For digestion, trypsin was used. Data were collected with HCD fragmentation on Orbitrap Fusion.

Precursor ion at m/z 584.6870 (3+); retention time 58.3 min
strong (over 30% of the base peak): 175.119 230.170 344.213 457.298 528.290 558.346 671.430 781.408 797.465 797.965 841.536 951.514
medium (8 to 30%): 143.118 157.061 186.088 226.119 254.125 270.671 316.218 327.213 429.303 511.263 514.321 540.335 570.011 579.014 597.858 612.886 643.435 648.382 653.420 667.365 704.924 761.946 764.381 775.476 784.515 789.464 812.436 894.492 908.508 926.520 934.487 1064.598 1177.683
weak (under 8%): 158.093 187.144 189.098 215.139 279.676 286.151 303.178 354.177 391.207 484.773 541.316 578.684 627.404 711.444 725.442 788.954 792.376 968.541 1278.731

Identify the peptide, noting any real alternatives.
[+229.1629]-NITLIGINRPQQR
Est. probability: 99%

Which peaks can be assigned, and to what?
175.119 -> y1, 303.178 -> y2, 528.290 -> y4, 968.541 -> y8, 484.773 -> y8^2+, 541.316 -> y9^2+, 597.858 -> y10^2+, 648.382 -> y11^2+, 704.924 -> y12^2+, 344.213 -> b1, 457.298 -> b2, 558.346 -> b3, 671.430 -> b4, 784.515 -> b5, 841.536 -> b6, 612.886 -> b9^2+, 725.442 -> b11^2+, 789.464 -> b12^2+, 158.093 -> y1-NH3, 286.151 -> y2-NH3, 511.263 -> y4-NH3, 667.365 -> y5-NH3, 781.408 -> y6-NH3, 391.207 -> y6-NH3^2+, 894.492 -> y7-NH3, 951.514 -> y8-NH3, 1064.598 -> y9-NH3, 1177.683 -> y10-NH3, 1278.731 -> y11-NH3, 540.335 -> b3-H2O, 653.420 -> b4-H2O, 316.218 -> a1, 429.303 -> a2, 643.435 -> a4, 578.684 -> p-H2O^3+, 579.014 -> p-NH3^3+, 187.144 -> internal-IT-CO, 215.139 -> internal-IT, 226.119 -> internal-PQ, 354.177 -> internal-PQQ, 230.170 -> whole tag

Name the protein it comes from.
LP03547p (Srlp, Q9VG69), residues 56 to 68.

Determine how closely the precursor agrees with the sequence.
Theoretical m/z = 584.6862, thus error = +1.3 ppm.

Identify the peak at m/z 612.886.
Ion: b9^2+. m/z: 612.886. Corresponds to the first 9 residues (NITLIGINR), charge 2+.